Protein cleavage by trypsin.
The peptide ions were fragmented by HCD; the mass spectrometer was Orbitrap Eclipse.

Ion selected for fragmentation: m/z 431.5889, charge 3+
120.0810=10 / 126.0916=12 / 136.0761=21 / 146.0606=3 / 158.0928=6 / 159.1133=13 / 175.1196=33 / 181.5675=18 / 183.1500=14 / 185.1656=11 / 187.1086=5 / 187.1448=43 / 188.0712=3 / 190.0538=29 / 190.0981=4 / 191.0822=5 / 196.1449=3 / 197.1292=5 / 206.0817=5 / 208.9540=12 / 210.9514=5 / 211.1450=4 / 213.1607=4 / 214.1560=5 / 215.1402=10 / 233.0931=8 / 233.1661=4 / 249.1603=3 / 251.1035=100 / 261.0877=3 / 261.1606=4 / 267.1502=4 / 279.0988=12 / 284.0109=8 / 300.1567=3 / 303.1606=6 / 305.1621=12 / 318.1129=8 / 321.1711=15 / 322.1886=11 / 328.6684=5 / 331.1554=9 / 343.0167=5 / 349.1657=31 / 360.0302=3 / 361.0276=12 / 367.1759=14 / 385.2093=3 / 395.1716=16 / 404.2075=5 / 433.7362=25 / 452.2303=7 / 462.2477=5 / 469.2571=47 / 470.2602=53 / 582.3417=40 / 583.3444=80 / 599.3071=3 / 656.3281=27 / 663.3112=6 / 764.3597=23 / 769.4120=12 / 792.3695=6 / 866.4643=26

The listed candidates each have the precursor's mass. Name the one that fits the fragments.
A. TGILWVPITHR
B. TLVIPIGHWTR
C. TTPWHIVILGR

(B)
The b and y ion matches total 1 for A, 11 for B and 2 for C.

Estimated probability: 0.99
Annotation:
| m/z | ion |
|---|---|
| 158.09 | y1-NH3 |
| 175.12 | y1 |
| 187.14 | a2 |
| 197.13 | b2-H2O |
| 215.14 | b2 |
| 300.16 | y4++ |
| 328.67 | y5++ |
| 385.21 | y6++ |
| 433.74 | y7++ |
| 462.25 | y3 |
| 599.31 | y4 |
| 656.33 | y5 |
| 769.41 | y6 |
| 866.46 | y7 |